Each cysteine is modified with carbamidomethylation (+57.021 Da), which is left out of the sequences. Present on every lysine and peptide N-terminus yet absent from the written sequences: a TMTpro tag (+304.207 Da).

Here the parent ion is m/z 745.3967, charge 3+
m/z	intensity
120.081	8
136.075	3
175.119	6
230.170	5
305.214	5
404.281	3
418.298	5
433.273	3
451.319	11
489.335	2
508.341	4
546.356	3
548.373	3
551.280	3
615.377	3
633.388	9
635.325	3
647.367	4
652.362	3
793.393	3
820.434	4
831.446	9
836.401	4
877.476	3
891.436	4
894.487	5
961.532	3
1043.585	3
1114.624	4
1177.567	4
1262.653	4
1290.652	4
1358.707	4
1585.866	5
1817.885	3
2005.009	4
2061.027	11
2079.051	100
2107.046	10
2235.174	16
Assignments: 305.214 (cleaved tag), 433.273 (b1), 451.319 (y1), 508.341 (y2), 546.356 (b2), 615.377 (b3-H2O), 633.388 (b3), 831.446 (y5), 836.401 (y13-NH3²⁺), 1262.653 (a9), 1290.652 (b9), 1358.707 (y10)
Peptide candidates:
#1 QLSENGELDISDVGK + a sodium ion in place of a proton (+21.982 Da) (site open) (highly likely, 90%)
From protein: Telomere-associated protein RIF1 (Rif1, Q6PR54)
Position in protein: 1845-1859
Taxon: Mus musculus
Neutral mass: 2233.168 Da

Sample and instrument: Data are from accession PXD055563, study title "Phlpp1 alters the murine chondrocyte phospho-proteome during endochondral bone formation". Source species: Mus musculus. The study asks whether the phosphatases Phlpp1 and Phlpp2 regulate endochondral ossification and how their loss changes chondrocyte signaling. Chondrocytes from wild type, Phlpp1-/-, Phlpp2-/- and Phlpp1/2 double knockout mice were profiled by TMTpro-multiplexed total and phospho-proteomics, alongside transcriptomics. Sample conditions: material: chondrocytes; extract: total protein (unenriched); fraction: 09. Protein cleavage by trypsin. The data come from Orbitrap Fusion Lumos.